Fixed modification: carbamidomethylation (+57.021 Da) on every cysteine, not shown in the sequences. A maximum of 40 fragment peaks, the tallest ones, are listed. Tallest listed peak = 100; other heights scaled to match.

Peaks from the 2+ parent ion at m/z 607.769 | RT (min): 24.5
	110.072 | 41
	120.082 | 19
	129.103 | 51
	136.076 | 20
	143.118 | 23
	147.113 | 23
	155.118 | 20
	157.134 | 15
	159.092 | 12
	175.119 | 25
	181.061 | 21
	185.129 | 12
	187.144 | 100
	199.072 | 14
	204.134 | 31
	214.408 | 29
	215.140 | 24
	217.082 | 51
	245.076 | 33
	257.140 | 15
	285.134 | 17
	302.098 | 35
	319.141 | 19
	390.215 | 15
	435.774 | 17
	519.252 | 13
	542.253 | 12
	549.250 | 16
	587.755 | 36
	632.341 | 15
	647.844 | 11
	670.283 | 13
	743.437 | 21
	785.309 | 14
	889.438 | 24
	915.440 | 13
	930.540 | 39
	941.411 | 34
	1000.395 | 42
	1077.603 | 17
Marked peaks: y2 at 319.141; y5 at 670.283; y6 at 785.309; y8 at 1000.395; b2 at 215.140; a2 at 187.144; imm(H) at 110.072; imm(Y) at 136.076
Possible identities:
1) TLSQDSYTHY (favoured, 75%)
Neutral mass: 1213.523 Da

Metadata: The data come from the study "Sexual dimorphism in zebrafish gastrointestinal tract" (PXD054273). Taxonomy: Danio rerio. Sample conditions: material: gastrointestinal tract. The protease used was trypsin. Fragmentation was carried out by HCD, with Q Exactive HF as the instrument.